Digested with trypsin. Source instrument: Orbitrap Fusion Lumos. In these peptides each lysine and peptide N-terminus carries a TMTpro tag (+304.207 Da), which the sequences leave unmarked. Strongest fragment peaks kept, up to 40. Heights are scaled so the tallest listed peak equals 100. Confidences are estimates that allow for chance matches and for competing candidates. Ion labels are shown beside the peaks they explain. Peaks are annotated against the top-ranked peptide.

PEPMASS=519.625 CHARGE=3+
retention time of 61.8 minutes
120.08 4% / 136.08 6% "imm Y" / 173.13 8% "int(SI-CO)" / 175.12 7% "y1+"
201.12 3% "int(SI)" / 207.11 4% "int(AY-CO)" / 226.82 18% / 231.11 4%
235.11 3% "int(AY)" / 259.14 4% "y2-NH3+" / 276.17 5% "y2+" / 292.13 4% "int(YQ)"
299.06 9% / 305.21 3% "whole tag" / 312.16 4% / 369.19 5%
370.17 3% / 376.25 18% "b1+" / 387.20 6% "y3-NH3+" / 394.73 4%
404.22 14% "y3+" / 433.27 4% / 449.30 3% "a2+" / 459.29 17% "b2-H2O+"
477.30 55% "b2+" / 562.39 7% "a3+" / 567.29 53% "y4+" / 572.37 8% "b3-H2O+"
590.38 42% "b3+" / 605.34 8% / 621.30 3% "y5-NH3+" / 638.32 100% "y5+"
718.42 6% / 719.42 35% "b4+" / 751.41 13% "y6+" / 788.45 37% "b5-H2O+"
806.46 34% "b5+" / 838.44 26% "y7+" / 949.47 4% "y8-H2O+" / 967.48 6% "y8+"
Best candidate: ATLESIAYQTR
Confidence in the match: 0.99
PTMs: only the fixed ones; Monoisotopic mass: 1555.8531 Da; Cleavages seen: 10 of 10; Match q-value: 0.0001